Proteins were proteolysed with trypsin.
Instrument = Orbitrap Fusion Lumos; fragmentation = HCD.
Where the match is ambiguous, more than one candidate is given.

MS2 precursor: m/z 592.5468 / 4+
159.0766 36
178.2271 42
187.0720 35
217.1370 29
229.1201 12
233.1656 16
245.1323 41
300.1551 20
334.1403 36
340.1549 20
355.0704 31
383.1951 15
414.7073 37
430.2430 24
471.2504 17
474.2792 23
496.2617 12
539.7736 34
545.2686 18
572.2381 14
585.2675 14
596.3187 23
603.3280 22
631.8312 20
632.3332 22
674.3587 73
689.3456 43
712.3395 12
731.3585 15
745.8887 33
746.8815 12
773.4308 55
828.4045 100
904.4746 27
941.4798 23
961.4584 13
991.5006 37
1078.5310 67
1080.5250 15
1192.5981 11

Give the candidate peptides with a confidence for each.
GEFLSNTQLDALSSMVAEGNKR (high)

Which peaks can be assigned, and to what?
a2 at 159.0766; b2 at 187.0720; int LD at 229.1201; int LDA at 300.1551; b3 at 334.1403; y4 at 474.2792; y9^2 at 496.2617; y10^2 at 539.7736; y11^2 at 596.3187; y5 at 603.3280; y12^2 at 631.8312; y12^2 isotope at 632.3332; y6 at 674.3587; y13^2 at 689.3456; y14^2 at 745.8887; y7 at 773.4308; y8 at 904.4746; y9 at 991.5006; y10 at 1078.5310